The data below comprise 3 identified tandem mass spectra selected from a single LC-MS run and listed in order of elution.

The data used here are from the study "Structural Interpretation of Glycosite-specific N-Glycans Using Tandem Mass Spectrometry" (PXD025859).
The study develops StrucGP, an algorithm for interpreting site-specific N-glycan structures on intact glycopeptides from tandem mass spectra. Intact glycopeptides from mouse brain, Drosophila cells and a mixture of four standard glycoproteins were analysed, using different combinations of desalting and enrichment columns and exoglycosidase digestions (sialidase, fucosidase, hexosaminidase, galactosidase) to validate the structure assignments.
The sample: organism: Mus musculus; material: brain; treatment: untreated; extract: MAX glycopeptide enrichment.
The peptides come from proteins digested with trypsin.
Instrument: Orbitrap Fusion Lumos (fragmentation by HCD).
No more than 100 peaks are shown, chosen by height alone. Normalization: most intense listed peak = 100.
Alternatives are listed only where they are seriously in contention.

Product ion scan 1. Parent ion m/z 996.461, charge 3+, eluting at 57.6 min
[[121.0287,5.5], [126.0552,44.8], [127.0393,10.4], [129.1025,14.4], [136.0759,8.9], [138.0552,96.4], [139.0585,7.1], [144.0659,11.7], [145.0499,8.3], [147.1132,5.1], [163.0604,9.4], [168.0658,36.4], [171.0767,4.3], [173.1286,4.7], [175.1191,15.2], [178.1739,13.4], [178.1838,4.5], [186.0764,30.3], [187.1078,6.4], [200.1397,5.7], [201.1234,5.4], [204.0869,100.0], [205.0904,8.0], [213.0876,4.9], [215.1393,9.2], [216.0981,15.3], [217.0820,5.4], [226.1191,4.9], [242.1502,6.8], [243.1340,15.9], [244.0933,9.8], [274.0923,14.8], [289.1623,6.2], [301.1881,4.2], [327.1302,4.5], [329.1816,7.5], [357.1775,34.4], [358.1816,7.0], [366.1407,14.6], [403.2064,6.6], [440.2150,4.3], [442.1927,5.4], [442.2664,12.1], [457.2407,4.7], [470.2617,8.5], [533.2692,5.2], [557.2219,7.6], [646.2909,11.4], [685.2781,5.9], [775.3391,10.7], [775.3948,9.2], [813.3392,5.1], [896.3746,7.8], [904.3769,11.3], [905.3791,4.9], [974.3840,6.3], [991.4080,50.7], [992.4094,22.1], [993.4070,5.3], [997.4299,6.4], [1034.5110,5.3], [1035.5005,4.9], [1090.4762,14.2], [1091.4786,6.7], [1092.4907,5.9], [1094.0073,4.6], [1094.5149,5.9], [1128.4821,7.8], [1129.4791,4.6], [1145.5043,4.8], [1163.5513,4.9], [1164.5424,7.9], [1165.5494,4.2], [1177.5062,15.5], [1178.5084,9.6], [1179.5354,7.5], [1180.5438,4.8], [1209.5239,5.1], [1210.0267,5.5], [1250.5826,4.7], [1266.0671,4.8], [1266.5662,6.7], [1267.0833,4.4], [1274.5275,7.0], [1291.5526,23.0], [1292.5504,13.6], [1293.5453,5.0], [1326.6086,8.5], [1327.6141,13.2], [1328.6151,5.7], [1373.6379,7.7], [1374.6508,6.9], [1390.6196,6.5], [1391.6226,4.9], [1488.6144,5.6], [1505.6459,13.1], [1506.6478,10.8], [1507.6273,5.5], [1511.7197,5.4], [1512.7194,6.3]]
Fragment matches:
175.12	y1
215.14	a2
243.13	b2
289.16	y2
329.18	a3
357.18	b3
358.18	b3 13C
403.21	y3
440.22	int. NLPD
442.19	int. PDTQ
442.27	a4
457.24	int. QQTV
470.26	b4
557.22	int. PDTQD
646.29	y5
685.28	int. PDTQDQ
775.34	y6
904.38	y7
905.38	y7 13C
974.38	y8-NH3
991.41	y8
992.41	y8 13C
993.41	y8 13C2
1090.48	y9
1091.48	y9 13C
1092.49	y9 13C2
1177.51	y10
1178.51	y10 13C
1274.53	y11-NH3
1291.55	y11
1292.55	y11 13C
1293.55	y11 13C2
1390.62	y12
1391.62	y12 13C
1488.61	y13-NH3
1505.65	y13
1506.65	y13 13C
Proposed peptide: LENLPDTQDQQTVDVNSVSEENENNR
Probability: 0.99
Lower-ranked matches: n/a
Mods: none; Calculated mass: 2986.3388 Da; Matched intensity: 37%

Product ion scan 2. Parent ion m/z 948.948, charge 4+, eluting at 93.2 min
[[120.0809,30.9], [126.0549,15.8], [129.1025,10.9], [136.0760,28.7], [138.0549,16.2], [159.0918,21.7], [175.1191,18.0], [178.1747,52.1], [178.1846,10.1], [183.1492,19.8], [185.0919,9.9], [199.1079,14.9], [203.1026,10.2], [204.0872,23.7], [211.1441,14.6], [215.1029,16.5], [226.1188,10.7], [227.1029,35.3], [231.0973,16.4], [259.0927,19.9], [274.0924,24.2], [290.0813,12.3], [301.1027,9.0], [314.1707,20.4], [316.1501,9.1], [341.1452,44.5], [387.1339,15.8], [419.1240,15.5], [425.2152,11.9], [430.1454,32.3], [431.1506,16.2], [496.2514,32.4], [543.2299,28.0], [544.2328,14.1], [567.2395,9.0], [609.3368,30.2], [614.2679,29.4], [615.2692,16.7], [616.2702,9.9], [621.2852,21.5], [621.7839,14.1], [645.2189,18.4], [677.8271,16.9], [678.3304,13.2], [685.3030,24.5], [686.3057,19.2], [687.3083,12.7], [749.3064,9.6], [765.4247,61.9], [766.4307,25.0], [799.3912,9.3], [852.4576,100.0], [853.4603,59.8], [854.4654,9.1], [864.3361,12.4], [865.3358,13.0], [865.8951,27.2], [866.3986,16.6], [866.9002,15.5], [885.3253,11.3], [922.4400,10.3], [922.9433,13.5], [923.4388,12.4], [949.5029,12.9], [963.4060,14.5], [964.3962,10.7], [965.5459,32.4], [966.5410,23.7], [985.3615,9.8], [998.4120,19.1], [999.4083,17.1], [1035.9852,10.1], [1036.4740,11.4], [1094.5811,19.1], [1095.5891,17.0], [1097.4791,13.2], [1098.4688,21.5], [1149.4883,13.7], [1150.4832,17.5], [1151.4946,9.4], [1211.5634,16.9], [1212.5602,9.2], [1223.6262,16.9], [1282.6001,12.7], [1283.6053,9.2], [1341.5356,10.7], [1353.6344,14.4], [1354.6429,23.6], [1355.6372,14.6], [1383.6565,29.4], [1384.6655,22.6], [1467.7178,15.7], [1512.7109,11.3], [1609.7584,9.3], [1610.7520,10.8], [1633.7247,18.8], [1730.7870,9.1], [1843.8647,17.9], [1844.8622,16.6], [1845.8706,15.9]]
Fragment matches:
120.08	Imm-F
136.08	Imm-Y
175.12	y1
183.15	a2
211.14	b2
316.15	int. EVS
341.15	int. PEN
387.13	int. PEC(+57.02)
419.12	int. EC(+57.02)E
425.22	y3
496.25	y4
567.24	int. PENPE
609.34	y5
645.22	int. PEC(+57.02)EE
677.83	b12++
678.33	b12++ 13C
765.42	y7
766.43	y7 13C
852.46	y8
853.46	y8 13C
854.47	y8 13C2
922.44	b16++
922.94	b16++ 13C
923.44	b16++ 13C2
965.55	y9
966.54	y9 13C
1094.58	y10
1095.59	y10 13C
1223.63	y11
1354.64	b12
1355.64	b12 13C
1383.66	y12
1384.67	y12 13C
1467.72	b13
1512.71	y13
1609.76	y14
1610.75	y14 13C
1843.86	b16
1844.86	b16 13C
1845.87	b16 13C2
Proposed peptide: IPPNFEVSHDFAINFDPENPEC(+57.02)EEISGVIASYR
Probability: 0.99
Lower-ranked matches: n/a
Mods: carbamidomethylation on C22; Calculated mass: 3791.7414 Da; Matched intensity: 48%
Probably co-isolated: TETYDDYKDETTIDDSIMDADSLWVDTQDDDR (4+), giving b2 231.10, y6 749.31, y7 864.34, y8 963.41, y9 1149.49

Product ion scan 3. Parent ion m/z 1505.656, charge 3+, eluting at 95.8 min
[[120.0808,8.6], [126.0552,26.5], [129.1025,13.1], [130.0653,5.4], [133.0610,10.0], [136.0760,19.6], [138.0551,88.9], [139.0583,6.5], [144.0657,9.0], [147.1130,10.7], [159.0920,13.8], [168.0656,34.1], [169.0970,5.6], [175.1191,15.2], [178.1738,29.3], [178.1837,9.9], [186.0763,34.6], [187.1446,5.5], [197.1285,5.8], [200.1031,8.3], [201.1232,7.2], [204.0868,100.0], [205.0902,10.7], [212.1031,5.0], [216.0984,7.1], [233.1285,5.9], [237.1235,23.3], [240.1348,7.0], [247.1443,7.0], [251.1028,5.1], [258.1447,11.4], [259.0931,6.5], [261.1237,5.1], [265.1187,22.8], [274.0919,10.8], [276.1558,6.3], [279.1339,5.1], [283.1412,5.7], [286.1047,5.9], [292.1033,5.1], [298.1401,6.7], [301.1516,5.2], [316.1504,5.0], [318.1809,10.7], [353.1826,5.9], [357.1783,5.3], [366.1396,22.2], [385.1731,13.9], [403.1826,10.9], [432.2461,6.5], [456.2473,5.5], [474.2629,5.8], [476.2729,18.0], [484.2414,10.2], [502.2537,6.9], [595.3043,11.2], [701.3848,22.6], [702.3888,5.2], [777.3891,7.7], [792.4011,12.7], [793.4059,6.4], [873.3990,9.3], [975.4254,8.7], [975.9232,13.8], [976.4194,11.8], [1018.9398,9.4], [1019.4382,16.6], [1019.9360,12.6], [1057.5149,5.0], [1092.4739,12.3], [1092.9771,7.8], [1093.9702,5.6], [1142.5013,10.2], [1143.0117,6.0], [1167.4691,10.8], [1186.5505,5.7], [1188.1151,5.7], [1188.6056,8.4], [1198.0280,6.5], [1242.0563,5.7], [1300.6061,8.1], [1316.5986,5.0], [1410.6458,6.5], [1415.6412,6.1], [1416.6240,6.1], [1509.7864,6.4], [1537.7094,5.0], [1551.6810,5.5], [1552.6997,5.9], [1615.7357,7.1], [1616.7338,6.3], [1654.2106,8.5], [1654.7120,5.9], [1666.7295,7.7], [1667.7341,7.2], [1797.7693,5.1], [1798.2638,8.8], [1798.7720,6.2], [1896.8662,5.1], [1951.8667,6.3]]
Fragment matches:
120.08	Imm-F
129.10	y1-H2O
136.08	Imm-Y
147.11	y1
159.09	Imm-W
237.12	a2
258.14	y2-H2O
265.12	b2
276.16	y2
476.27	y4
975.43	y17++
975.92	y17++ 13C
976.42	y17++ 13C2
1018.94	y18++
1019.44	y18++ 13C
1019.94	y18++ 13C2
1092.47	y19++
1092.98	y19++ 13C
1167.47	y10
1551.68	y13
1666.73	y14
1667.73	y14 13C
Proposed peptide: TYAQSQGWWTGDDEFNFAQVFSPADDRLDC(+57.02)C(+57.02)AGQDSLEK
Probability: 0.90
Lower-ranked matches: n/a
Mods: carbamidomethylation on C30 and carbamidomethylation on C31; Calculated mass: 4513.9128 Da; Matched intensity: 24%